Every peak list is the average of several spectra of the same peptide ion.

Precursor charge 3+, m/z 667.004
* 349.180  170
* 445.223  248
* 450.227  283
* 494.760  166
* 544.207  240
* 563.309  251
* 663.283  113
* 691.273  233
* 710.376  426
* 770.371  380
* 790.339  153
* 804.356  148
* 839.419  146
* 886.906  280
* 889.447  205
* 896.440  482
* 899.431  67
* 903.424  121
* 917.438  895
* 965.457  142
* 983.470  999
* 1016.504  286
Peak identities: {"349.180": "y2", "450.227": "y3", "563.309": "y4", "710.376": "y5", "770.371": "b7", "839.419": "y6", "886.906": "y15(2+)", "889.447": "a8", "896.440": "y7", "899.431": "b8-H2O", "917.438": "b8", "965.457": "y8-H2O", "983.470": "y8", "1016.504": "b9"}
Hits:
  LIGAHYDFVSGEFLTW[Oxidation]K - 99%
Modifications: oxidation on W16
Monoisotopic mass: 1997.9887 Da
Bond coverage: 10 of 16
Stretches of unproven order: G3-D7, W16-K17

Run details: Species of origin: Zea mays. Precursors were fragmented using CID.